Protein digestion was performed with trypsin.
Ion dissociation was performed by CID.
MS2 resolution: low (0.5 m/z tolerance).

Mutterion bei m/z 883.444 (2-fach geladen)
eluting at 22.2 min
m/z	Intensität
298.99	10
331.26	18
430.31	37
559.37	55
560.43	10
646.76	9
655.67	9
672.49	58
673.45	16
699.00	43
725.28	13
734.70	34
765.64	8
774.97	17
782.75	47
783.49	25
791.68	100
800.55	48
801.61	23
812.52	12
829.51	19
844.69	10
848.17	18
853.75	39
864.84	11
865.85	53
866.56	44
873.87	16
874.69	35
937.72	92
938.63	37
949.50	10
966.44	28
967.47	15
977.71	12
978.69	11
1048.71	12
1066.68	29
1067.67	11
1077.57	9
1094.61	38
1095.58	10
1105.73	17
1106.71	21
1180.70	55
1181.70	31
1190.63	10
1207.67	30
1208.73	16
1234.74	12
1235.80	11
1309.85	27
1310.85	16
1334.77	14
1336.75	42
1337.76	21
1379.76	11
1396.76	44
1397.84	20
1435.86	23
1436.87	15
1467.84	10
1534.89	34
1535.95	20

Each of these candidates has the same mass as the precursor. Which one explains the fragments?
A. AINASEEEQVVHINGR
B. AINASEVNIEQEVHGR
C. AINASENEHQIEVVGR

Option C, AINASENEHQIEVVGR. The matched b and y ions number 12 for A, 14 for B and 24 for C.

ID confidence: 0.99
Fragment assignments: 331.26 is y3, 430.31 is y4, 559.37 is y5, 672.49 is y6, 800.55 is y7, 937.72 is y8, 1066.68 is y9, 1180.70 is y10, 1309.85 is y11, 655.67 is y11²⁺, 1396.76 is y12, 699.00 is y12²⁺, 1467.84 is y13, 734.70 is y13²⁺, 791.68 is y14²⁺, 848.17 is y15²⁺, 829.51 is b8, 966.44 is b9, 1094.61 is b10, 1207.67 is b11, 1336.75 is b12, 1435.86 is b13, 1534.89 is b14, 783.49 is y7-NH3, 1048.71 is y9-H2O, 1379.76 is y12-NH3, 812.52 is b8-NH3, 949.50 is b9-NH3, 1077.57 is b10-NH3, 1190.63 is b11-NH3, 874.69 is p-H2O²⁺, 560.43 is y5 M+1, 673.45 is y6 M+1, 801.61 is y7 M+1, 938.63 is y8 M+1, 967.47 is b9 M+1, 1067.67 is y9 M+1, 1095.58 is b10 M+1, 1181.70 is y10 M+1, 1208.73 is b11 M+1, 1310.85 is y11 M+1, 1337.76 is b12 M+1, 1397.84 is y12 M+1, 1436.87 is b13 M+1, 1535.95 is b14 M+1